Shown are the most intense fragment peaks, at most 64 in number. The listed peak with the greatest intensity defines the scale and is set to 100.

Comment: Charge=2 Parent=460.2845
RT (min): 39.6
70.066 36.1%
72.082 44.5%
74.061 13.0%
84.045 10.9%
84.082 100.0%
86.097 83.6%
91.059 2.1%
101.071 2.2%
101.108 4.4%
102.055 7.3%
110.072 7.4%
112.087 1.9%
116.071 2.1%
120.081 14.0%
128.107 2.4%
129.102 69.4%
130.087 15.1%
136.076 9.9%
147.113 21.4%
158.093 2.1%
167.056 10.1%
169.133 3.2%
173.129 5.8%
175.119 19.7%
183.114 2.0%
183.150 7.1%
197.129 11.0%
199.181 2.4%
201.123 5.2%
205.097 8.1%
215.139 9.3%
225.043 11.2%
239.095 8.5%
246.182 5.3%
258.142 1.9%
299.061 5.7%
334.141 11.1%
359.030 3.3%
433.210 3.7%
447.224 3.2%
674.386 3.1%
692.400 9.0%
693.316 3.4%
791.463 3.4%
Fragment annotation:
147.113 → y1 +K
246.182 → y2 +V
692.400 → y6
791.463 → y7 +V
674.386 → b6
129.102 → y1-H2O
130.087 → y1-NH3
101.108 → a1
334.141 → GFE internal
433.210 → VGFE internal
447.224 → GFEI internal
72.082 → V immonium
84.045 → E-H2O immonium
84.082 → K-NH3 immonium
86.097 → L/I immonium
102.055 → E immonium
120.081 → F immonium
Likeliest peptide: KVGFEIVK
How sure: 0.95
Mods: none | Molecular formula: C44H74N10O11 | Theoretical neutral mass: 918.5539 Da | Precursor mass error: +0.6 ppm | Intensity explained: 67% | Bond coverage: 4 of 7

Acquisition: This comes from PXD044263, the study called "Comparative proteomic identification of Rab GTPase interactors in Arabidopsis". The specimen is from Arabidopsis thaliana. The sample: strain: Col-0; material: roots; treatment: naphthyl acetic acid; dose: 5 µM; time: 3 days after treatment (17 days growth); medium: 0.3x Murashige and Skoog, 1% sucrose, liquid; extract: anti-GFP co-immunoprecipitation of crosslinked microsomes. Proteolysis: trypsin. Data were collected on Q Exactive.